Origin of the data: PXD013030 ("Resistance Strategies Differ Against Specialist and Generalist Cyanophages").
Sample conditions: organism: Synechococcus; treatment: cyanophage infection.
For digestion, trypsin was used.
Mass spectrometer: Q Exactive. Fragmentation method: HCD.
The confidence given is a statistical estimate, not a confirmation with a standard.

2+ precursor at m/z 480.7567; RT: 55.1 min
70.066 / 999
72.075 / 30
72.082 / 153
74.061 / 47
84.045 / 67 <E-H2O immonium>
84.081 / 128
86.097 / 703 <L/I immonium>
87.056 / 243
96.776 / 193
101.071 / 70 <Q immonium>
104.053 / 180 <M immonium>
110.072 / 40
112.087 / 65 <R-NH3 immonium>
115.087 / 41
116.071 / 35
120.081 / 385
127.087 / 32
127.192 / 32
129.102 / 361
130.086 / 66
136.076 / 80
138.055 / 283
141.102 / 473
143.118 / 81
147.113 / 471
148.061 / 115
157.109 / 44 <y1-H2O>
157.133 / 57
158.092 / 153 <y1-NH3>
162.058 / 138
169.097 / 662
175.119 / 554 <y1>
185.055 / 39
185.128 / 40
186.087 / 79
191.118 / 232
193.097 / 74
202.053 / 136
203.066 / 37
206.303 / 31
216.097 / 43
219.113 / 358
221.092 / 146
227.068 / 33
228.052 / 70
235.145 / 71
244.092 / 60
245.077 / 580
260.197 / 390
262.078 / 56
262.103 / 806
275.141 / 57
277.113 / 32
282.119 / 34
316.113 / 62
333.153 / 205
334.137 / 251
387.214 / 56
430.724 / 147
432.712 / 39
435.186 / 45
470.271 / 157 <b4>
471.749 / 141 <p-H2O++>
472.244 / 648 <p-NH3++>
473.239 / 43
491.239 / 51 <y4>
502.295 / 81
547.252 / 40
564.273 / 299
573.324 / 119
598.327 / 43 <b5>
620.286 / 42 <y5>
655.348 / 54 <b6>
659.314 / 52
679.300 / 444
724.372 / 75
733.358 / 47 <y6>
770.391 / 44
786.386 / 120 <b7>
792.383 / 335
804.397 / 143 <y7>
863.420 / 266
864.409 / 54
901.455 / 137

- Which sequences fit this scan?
  RALEQGMR, probability 0.99